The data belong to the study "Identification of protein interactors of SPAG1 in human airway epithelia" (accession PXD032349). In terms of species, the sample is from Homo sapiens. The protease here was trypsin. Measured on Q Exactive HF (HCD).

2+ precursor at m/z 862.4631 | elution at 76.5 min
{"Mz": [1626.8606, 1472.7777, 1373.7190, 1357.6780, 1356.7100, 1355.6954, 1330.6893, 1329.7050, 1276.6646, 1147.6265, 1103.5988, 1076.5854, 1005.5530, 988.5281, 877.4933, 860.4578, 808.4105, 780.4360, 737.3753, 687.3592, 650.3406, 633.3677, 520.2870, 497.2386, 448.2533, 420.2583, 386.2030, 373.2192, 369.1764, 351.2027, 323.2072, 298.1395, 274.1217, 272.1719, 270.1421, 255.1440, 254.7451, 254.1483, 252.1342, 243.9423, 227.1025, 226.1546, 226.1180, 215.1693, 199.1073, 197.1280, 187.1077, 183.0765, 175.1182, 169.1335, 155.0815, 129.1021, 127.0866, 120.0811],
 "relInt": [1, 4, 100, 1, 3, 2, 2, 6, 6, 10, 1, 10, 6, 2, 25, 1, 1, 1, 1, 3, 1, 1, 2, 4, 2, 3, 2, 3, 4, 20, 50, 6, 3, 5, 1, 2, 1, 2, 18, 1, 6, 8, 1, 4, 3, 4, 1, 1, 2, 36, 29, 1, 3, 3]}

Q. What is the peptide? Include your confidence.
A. PGPVPEAAQPFLFTPR
Match probability: 99%

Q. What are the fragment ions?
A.
immonium F	120.0811
a2	127.0866
b2	155.0815
int. PV-CO	169.1335
y1	175.1182
int. PV	197.1280
int. TP	199.1073
int. QP	226.1180
int. PE	227.1025
b3	252.1342
int. GPV	254.1483
y2-NH3	255.1440
y2	272.1719
int. PEA	298.1395
a4	323.2072
b4	351.2027
int. PEAA	369.1764
y3	373.2192
a5	420.2583
b5	448.2533
int. PEAAQ	497.2386
y4	520.2870
y5	633.3677
y12 2+	687.3592
y6	780.4360
y7-NH3	860.4578
y7	877.4933
y8-NH3	988.5281
y8	1005.5530
y9	1076.5854
y10	1147.6265
y11	1276.6646
y12-H2O	1355.6954
y12-H2O 13C	1356.7100
y12	1373.7190
y13	1472.7777
y15	1626.8606

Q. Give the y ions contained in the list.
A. y1, y2, y3, y4, y5, y6, y7, y8, y9, y10, y11, y12, y13 and y15.

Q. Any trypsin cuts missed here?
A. None present.

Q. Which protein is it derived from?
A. Myosin-14 (MYH14, Q7Z406), residues 17 to 32.

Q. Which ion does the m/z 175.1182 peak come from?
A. The peak at m/z 175.1182 is assigned to y1, which represents the last residue (R), charge 1+.